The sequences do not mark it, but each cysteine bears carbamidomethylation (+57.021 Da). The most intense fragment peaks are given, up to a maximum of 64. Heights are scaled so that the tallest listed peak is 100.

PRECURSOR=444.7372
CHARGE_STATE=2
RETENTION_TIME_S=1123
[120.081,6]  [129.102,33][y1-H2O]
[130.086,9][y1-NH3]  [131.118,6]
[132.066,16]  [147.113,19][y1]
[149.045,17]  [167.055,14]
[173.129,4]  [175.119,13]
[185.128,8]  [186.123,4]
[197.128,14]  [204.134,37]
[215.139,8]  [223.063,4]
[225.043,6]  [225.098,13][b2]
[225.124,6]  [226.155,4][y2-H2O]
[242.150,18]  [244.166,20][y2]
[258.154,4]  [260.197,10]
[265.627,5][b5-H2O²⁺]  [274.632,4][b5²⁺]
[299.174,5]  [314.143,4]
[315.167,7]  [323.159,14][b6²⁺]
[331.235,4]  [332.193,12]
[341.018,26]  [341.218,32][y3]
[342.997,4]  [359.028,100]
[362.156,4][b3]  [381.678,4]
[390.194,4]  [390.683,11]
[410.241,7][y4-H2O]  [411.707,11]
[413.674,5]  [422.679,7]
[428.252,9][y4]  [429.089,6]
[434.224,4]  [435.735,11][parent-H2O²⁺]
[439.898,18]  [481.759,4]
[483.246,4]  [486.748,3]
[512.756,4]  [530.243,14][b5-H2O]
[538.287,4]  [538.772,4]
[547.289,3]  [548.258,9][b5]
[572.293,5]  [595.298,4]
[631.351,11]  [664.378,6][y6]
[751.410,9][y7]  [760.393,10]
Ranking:
  HSHVSPPK - firm, 99%
Modified residues: none
Theoretical neutral mass: 887.4613 Da
Error: -1.7 ppm
Share of listed intensity explained: 31%
Species: Dicentrarchus labrax
Measured neutral mass: 887.460 Da
Peptide ends: one end was not made by the enzyme
Order taken from the database: none

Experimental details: The sample was taken from Dicentrarchus labrax. Conditions of this sample: material: blood serum. Digestion was done with trypsin. Spectra from Orbitrap Exploris 480.